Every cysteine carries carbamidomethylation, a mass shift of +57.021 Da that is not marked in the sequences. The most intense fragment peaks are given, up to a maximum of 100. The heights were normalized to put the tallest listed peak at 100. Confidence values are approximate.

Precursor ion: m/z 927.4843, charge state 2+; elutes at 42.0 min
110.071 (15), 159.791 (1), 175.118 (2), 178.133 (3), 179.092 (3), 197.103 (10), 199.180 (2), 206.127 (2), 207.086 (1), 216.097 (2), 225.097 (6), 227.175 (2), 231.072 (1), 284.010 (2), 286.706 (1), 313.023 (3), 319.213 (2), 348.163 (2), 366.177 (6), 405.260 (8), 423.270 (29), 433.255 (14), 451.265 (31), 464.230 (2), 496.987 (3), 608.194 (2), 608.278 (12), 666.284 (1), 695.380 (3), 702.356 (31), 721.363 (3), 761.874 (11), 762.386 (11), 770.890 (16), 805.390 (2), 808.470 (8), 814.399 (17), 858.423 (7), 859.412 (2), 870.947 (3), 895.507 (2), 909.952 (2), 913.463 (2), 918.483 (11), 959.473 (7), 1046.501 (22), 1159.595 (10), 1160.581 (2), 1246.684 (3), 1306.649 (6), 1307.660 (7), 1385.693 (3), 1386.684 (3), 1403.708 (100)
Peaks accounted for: imm(H) 110.07 | y1 175.12 | int(SH-CO) 197.10 | a2 199.18 | int(SH-H2O) 207.09 | int(SH) 225.10 | b2 227.18 | a4 423.27 | b4-H2O 433.26 | b4 451.27 | y4 464.23 | y6 608.28 | b6 695.38 | y13²⁺ 702.36 | y7 721.36 | y14-H2O²⁺ 761.87 | y14-NH3²⁺ 762.39 | y14²⁺ 770.89 | y15-H2O²⁺ 805.39 | b7 808.47 | y15²⁺ 814.40 | y8 858.42 | y16²⁺ 870.95 | b8 895.51 | parent-H2O²⁺ 918.48 | y9 959.47 | y10 1046.50 | y11 1159.60 | b11 1246.68 | y12 1306.65 | y12 isotope 1307.66 | y13-H2O 1385.69 | y13-NH3 1386.68 | y13 1403.71
Top hit: LLSHPFLSTHLGSSMAR (99%)
Molecular formula: C82H132N24O23S
Matched intensity: 89%
Backbone bonds with an ion: 13 of 16
Species: Homo sapiens
Measured neutral mass: 1852.954 Da

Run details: Sampled organism(s): Homo sapiens. Digestion: trypsin. Fragmented using HCD.